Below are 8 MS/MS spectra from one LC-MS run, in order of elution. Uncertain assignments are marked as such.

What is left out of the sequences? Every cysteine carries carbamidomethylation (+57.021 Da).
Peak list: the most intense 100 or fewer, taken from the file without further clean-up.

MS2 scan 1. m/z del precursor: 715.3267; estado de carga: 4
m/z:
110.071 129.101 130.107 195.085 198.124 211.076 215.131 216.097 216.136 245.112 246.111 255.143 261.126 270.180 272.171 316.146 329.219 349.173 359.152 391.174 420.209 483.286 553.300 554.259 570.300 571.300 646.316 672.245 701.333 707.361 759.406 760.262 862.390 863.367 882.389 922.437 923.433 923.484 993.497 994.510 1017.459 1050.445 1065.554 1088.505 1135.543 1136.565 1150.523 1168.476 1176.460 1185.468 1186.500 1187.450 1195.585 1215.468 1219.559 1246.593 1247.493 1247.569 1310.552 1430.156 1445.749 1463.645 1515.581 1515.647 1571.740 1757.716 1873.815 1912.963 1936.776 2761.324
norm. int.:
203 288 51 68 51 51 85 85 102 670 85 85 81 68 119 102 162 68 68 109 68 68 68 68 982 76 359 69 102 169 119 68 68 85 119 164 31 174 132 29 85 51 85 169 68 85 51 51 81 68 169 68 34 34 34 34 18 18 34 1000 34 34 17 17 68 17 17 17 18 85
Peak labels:
- 272.17: y2 +PR
- 570.30: y5 +PSN
- 707.36: y6 +H
- 922.44: y9 +GSA
- 993.50: y10 +A
- 1135.54: y12 +AA
- 216.14: b2 +SK
- 329.22: b3 +L
- 1176.46: b10
- 255.14: y2-NH3
- 198.12: b2-H2O
- 216.10: int. AGS
- 110.07: H immonium
- 571.30: y5+i
- 923.43: y9+i
Suggested sequence: SKLESDS[Phospho]PDHISSLM[Oxidation]AAAGSAHPSNPR (prob. 0.60) / SKLES[Phospho]DSPDHISSLM[Oxidation]AAAGSAHPSNPR (prob. 0.15)

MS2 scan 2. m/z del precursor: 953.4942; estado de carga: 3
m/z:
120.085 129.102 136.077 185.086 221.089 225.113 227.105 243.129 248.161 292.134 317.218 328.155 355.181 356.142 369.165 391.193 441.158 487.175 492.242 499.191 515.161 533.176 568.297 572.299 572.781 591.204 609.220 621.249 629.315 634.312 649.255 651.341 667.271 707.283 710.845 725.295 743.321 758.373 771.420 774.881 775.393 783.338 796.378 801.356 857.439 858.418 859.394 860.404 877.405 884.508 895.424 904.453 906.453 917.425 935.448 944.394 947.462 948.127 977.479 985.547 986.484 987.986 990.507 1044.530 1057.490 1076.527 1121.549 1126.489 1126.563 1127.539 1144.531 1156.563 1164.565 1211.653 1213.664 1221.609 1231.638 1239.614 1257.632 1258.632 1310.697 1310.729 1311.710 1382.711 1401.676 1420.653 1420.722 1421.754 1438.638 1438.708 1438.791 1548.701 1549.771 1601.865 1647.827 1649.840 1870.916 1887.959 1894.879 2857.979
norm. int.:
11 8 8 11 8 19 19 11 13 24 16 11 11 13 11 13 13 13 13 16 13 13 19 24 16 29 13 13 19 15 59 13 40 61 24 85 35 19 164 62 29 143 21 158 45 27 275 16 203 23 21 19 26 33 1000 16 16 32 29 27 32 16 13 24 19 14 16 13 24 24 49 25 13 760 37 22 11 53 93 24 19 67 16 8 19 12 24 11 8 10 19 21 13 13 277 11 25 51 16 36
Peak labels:
- 317.22: y3 +LGK
- 771.42: y7
- 884.51: y8 +L
- 985.55: y9 +T
- 1211.65: y11 +PE
- 1310.73: y12 +V
- 1438.79: y13 +Q
- 1601.87: y14 +Y
- 572.30: b6
- 758.37: b8 +EG
- 857.44: b9 +V
- 986.48: b10 +E
- 1144.53: b12 +AS
- 572.78: b12(2+)
- 1257.63: b13 +L
- 629.32: b13(2+)
- 1420.72: b14 +Y
- 710.85: b14(2+)
- 774.88: b15(2+) +Q
- 1647.83: b16 +V
- 987.99: b19(2+) +PET
- 1044.53: b20(2+) +L
- 129.10: y1-H2O
- 1421.75: y13-NH3
- 1127.54: b12-NH3
- 1239.61: b13-H2O
- 492.24: int. SLYQ
- 568.30: int. PEEVL
- 136.08: Y immonium
- 1258.63: b13+i
Suggested sequence: KGAESVEGVEASLYQVPETLPEEVLGK (prob. 0.99)
Molecular formula: C126H204N30O45
Calculated monoisotopic mass: 2857.4597 Da

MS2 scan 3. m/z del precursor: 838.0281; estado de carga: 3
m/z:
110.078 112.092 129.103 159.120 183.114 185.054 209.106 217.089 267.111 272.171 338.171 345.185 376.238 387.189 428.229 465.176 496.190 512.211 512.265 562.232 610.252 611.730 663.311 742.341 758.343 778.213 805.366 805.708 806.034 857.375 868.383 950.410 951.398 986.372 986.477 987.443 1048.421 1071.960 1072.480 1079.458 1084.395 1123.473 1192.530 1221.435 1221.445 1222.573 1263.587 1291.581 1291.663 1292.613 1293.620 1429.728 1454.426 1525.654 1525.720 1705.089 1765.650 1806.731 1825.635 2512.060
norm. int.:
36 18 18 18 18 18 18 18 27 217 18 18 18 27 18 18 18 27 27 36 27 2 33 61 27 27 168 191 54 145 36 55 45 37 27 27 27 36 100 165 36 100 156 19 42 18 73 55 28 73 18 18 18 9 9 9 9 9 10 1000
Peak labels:
- 272.17: y2 +PR
- 496.19: y4 +GS[Phospho]
- 1084.40: y10
- 1221.45: y11 +H
- 663.31: b5
- 950.41: b8 +GTE
- 1079.46: b9 +E
- 1192.53: b10 +L
- 512.27: y6-H3PO4
- 742.34: y8-H3PO4
- 857.38: y9-H3PO4
- 1123.47: y11-H3PO4
- 562.23: y11-H3PO4(2+)
- 1071.96: b20-H3PO4(2+)
- 805.37: parent-H3PO4(3+)
- 2512.06: parent
- 387.19: int. VEGT
- 805.71: parent-H3PO4(3+)+i
Suggested sequence: YRDVEGTEELVHEDTEGGGS[Phospho]PR (prob. 0.99)
Molecular formula: C100H155N30O44P
Calculated monoisotopic mass: 2511.0551 Da

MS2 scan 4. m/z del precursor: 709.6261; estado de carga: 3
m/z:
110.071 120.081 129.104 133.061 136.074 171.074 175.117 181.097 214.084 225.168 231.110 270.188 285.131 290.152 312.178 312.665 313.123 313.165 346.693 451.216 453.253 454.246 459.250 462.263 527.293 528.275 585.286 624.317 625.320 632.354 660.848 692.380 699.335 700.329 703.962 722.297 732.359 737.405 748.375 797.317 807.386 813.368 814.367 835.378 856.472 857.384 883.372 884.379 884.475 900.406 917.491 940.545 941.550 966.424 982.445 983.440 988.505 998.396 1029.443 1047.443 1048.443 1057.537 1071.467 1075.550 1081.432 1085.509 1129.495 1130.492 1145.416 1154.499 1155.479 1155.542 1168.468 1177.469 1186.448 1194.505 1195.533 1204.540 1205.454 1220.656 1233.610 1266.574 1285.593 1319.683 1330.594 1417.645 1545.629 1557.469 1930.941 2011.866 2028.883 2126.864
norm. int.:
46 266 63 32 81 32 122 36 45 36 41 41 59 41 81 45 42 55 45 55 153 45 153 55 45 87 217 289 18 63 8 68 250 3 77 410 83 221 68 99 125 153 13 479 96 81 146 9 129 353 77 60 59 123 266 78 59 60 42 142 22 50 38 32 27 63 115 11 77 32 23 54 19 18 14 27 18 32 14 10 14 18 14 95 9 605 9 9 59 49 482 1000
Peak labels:
- 175.12: y1 +R
- 312.18: y2 +H
- 459.25: y3 +F
- 797.32: y6 +NGS[Phospho]
- 998.40: y8 +SN
- 1145.42: y9 +M[Oxidation]
- 270.19: b2 +RL
- 722.30: b6
- 835.38: b7 +L
- 982.45: b8 +F
- 1129.50: b9 +M[Oxidation]
- 528.28: y4-H3PO4
- 585.29: y5-H3PO4
- 699.34: y6-H3PO4
- 813.37: y7-H3PO4
- 900.41: y8-H3PO4
- 1047.44: y9-H3PO4
- 1194.51: y10-H3PO4
- 453.25: b4-H3PO4
- 624.32: b6-H3PO4
- 312.67: b6-H3PO4(2+)
- 737.41: b7-H3PO4
- 884.48: b8-H3PO4
- 807.39: a7
- 703.96: parent-NH3(3+)
- 2126.86: parent
- 110.07: H immonium
- 120.08: F immonium
- 625.32: b6-H3PO4+i
- 814.37: y7-H3PO4+i
- 983.44: b8+i
- 1048.44: y9-H3PO4+i
- 1130.49: b9+i
Suggested sequence: RLNS[Phospho]GNLFM[Oxidation]SNNGS[Phospho]FHR (prob. 0.99)
Molecular formula: C82H129N29O32P2S
Calculated monoisotopic mass: 2125.8554 Da

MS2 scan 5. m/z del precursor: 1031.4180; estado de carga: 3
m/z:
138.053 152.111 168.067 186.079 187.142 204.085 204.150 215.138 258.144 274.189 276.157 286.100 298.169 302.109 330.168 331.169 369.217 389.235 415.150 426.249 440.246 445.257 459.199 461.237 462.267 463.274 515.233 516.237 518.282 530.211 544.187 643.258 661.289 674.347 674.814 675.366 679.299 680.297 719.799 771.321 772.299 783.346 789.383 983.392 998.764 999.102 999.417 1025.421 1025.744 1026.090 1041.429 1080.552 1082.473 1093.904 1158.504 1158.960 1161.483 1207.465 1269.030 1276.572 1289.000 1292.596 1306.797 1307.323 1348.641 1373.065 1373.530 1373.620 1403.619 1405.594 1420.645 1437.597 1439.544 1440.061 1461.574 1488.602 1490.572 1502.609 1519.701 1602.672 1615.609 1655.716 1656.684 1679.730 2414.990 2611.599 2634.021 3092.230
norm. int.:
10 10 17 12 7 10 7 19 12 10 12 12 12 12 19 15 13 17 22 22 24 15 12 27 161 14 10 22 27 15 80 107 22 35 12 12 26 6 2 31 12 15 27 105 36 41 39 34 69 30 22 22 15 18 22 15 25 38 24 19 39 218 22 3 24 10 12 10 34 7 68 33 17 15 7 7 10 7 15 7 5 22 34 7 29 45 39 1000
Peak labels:
- 276.16: y2 +EK
- 389.24: y3 +L
- 518.28: y4 +E
- 1276.57: y11
- 1405.59: y12 +E
- 1093.90: y19(2+)
- 1207.47: y22(2+) +GGL
- 1289.00: y23(2+) +Y
- 2634.02: y24 +G
- 1439.54: y26(2+) +DE
- 215.14: b2 +LT
- 330.17: b3 +D
- 516.24: b5 +EG
- 679.30: b6 +Y
- 258.14: y2-H2O
- 1158.50: y22-H3PO4(2+)
- 1373.53: y25-NH3(2+)
- 661.29: b6-H2O
- 187.14: a2
- 998.76: parent-H3PO4(3+)
- 1025.42: parent-H2O(3+)
- 3092.23: parent
- 680.30: b6+i
- 999.10: parent-H3PO4(3+)+i
Suggested sequence: LTDEGYGGLS[Phospho]AGHSDM[Oxidation]EDEENDGVELEK (prob. 0.45) / LTDEGYGGLSAGHS[Phospho]DM[Oxidation]EDEENDGVELEK (prob. 0.45)

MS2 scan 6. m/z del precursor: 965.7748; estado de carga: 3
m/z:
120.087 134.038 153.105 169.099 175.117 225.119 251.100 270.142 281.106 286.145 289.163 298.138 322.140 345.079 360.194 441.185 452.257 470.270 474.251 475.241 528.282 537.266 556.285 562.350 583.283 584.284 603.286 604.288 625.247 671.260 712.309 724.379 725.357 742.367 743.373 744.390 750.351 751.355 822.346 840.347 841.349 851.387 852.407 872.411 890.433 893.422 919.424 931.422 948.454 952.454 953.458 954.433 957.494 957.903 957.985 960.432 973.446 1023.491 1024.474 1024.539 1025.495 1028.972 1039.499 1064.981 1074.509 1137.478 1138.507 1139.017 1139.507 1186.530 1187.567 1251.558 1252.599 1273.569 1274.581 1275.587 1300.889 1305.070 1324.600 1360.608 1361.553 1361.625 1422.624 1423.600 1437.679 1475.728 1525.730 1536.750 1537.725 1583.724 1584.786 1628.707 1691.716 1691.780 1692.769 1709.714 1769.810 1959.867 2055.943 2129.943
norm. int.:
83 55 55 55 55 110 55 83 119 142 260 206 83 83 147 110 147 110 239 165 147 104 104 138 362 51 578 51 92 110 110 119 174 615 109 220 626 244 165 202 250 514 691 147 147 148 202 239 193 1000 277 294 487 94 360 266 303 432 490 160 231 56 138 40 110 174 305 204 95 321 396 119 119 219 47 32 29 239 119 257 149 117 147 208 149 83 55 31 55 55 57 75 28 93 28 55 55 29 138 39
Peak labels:
- 175.12: y1 +R
- 289.16: y2 +N
- 360.19: y3 +A
- 474.25: y4 +N
- 603.29: y5 +E
- 750.35: y6 +F
- 851.39: y7 +T
- 952.45: y8 +T
- 1023.49: y9 +A
- 1186.53: y10 +Y
- 1273.57: y11 +S
- 1360.61: y12 +S
- 2055.94: y19
- 840.35: b8
- 1137.48: b11 +PAE
- 1422.62: b14 +LGD
- 1628.71: y15-NH3
- 742.37: b8-H3PO4
- 822.35: b8-H2O
- 1039.50: b11-H3PO4
- 1691.78: b17-H2O
- 298.14: int. PAE
- 322.14: int. SYA
- 604.29: y5+i
- 743.37: b8-H3PO4+i
- 751.36: y6+i
- 953.46: y8+i
- 1274.58: y11+i
- 1275.59: y11+2i
Suggested sequence: T[Phospho]SIGSQSVPAELGDLSSYATTFENANR (prob. 0.45) / TS[Phospho]IGSQSVPAELGDLSSYATTFENANR (prob. 0.25) / TSIGS[Phospho]QSVPAELGDLSSYATTFENANR (prob. 0.20) / TSIGSQS[Phospho]VPAELGDLSSYATTFENANR (prob. 0.05)

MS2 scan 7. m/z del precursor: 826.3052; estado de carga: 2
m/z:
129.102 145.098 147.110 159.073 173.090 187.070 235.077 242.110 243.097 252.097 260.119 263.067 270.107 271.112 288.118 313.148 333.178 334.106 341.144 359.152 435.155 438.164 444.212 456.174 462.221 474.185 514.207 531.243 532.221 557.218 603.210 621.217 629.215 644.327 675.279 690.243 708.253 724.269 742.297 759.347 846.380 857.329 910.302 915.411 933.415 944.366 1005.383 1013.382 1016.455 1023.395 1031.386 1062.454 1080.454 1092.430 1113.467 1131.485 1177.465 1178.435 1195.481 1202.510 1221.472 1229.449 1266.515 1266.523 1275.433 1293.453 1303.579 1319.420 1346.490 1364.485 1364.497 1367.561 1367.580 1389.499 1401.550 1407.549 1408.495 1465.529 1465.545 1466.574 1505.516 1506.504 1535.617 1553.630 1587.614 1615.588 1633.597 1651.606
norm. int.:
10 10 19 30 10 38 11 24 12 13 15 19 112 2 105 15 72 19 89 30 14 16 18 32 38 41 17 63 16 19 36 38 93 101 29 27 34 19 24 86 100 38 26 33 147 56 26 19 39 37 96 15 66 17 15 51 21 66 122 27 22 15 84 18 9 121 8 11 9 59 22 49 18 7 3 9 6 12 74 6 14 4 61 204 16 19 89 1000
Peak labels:
- 333.18: y3 +GEK
- 462.22: y4 +E
- 629.22: y5 +S[Phospho]
- 742.30: y6 +L
- 857.33: y7 +D
- 944.37: y8 +S
- 1031.39: y9 +S
- 1178.44: y10 +M[Oxidation]
- 1293.45: y11 +D
- 1364.50: y12 +A
- 1465.55: y13 +T
- 187.07: b2 +DA
- 288.12: b3 +T
- 359.15: b4 +A
- 474.19: b5 +D
- 621.22: b6 +M[Oxidation]
- 708.25: b7 +S
- 910.30: b9 +SD
- 1023.40: b10 +L
- 1319.42: b12 +S[Phospho]E
- 1505.52: b14 +GE
- 129.10: y1-H2O
- 444.21: y4-H2O
- 531.24: y5-H3PO4
- 644.33: y6-H3PO4
- 759.35: y7-H3PO4
- 846.38: y8-H3PO4
- 933.42: y9-H3PO4
- 1013.38: y9-H2O
- 1080.45: y10-H3PO4
- 1195.48: y11-H3PO4
- 1275.43: y11-H2O
- 1266.52: y12-H3PO4
- 1346.49: y12-H2O
- 1367.56: y13-H3PO4
- 1401.55: y13-CH4SO
- 724.27: y13-H2O(2+)
- 270.11: b3-H2O
- 341.14: b4-H2O
- 456.17: b5-H2O
- 557.22: b6-CH4SO
- 603.21: b6-H2O
- 690.24: b7-H2O
- 1005.38: b10-H2O
- 1092.43: b11-H3PO4
- 1221.47: b12-H3PO4
- 1407.55: b14-H3PO4
- 159.07: a2
- 260.12: a3
- 1651.61: parent
- 145.10: int. AT-CO
- 173.09: int. AT
- 235.08: int. M[Oxidation]S
- 263.07: int. DM[Oxidation]
- 334.11: int. ADM[Oxidation]
- 435.16: int. TADM[Oxidation]
- 271.11: b3-H2O+i
Suggested sequence: DATADM[Oxidation]SSDLS[Phospho]EGEK (prob. 0.99)
Molecular formula: C60H99N16O34PS
Calculated monoisotopic mass: 1650.5968 Da

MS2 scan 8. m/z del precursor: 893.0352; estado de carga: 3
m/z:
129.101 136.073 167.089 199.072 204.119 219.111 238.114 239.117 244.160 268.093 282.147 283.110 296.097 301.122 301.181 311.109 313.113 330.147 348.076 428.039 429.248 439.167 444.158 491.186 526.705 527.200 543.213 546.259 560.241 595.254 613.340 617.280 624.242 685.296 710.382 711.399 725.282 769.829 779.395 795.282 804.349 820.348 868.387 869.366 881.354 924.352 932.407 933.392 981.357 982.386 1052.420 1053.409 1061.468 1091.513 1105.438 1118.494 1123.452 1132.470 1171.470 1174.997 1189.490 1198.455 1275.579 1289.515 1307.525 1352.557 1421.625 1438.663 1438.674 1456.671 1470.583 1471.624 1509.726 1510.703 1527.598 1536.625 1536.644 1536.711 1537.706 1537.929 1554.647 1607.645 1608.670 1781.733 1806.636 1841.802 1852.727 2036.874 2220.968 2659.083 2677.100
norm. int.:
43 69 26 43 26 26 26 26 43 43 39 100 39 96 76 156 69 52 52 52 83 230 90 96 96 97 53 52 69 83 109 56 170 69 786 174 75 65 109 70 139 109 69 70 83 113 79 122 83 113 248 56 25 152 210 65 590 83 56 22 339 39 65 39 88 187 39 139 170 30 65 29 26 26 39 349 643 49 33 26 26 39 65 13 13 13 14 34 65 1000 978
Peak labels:
- 429.25: y5
- 613.34: y7 +PS
- 710.38: y8 +P
- 1554.65: y16
- 311.11: b2 +M[Oxidation]Y
- 439.17: b3 +Q
- 624.24: b6 +GGA
- 924.35: b10
- 981.36: b11 +G
- 1052.42: b12 +A
- 1123.45: b13 +A
- 1307.53: b15 +PS
- 1470.58: b16 +Y
- 1527.60: b17 +G
- 129.10: y1-H2O
- 779.40: y9-H3PO4
- 1132.47: y12-H2O
- 1189.49: y13-H2O
- 595.25: y13-H2O(2+)
- 1352.56: y14-H2O
- 1456.67: y16-H3PO4
- 1536.64: y16-H2O
- 1607.65: y17-H2O
- 1608.67: y17-NH3
- 804.35: y17-H2O(2+)
- 868.39: y19-H2O(2+)
- 933.39: y20-NH3(2+)
- 1841.80: y21-H3PO4
- 1175.00: y27-H2O(2+)
- 1105.44: b13-H2O
- 1289.52: b15-H2O
- 283.11: a2
- 2677.10: parent
- 282.15: int. PPS
Suggested sequence: M[Oxidation]YQGGAGGGEGAAPSYGGTDS[Phospho]PPSGAGPK (prob. 0.95)
Molecular formula: C108H162N31O45PS
Calculated monoisotopic mass: 2676.0799 Da

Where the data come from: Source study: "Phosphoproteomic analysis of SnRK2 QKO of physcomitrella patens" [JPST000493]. Sample conditions: organism: Physcomitrella patens. Peptides were produced with trypsin as the protease. Which instrument? TripleTOF 5600.